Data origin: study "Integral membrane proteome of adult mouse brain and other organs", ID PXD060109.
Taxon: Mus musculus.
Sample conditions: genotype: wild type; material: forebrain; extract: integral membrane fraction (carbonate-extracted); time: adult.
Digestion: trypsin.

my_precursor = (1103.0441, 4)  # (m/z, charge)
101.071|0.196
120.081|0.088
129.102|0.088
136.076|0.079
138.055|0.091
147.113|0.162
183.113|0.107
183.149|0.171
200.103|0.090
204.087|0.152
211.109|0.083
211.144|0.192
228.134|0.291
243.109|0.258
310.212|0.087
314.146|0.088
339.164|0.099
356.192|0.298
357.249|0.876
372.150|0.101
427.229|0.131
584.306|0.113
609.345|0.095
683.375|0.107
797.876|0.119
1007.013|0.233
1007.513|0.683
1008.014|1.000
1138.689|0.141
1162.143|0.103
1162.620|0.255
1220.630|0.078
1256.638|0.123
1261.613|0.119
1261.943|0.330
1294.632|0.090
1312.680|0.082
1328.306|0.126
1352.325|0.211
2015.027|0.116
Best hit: LNQATVTSNRPGLFYGQC(pam)SEIC(cam)GSNHSFMPIVLEMVPLK [25%]; else other [75%]
Measured neutral mass: 4408.147 Da
Annotated peaks: imm(Q) at 101.071 | imm(F) at 120.081 | y1-H2O at 129.102 | imm(Y) at 136.076 | y1 at 147.113 | b2-NH3 at 211.109 | b2 at 228.134 | int PIV at 310.212 | int NQA at 314.146 | b3-NH3 at 339.164 | b3 at 356.192 | y3 at 357.249 | b4 at 427.229 | int PIVLEM at 683.375 | y10 at 1138.689 | y33^3 at 1261.613 | y33^3 13C at 1261.943 | y34^3 at 1294.632 | y35^3 at 1328.306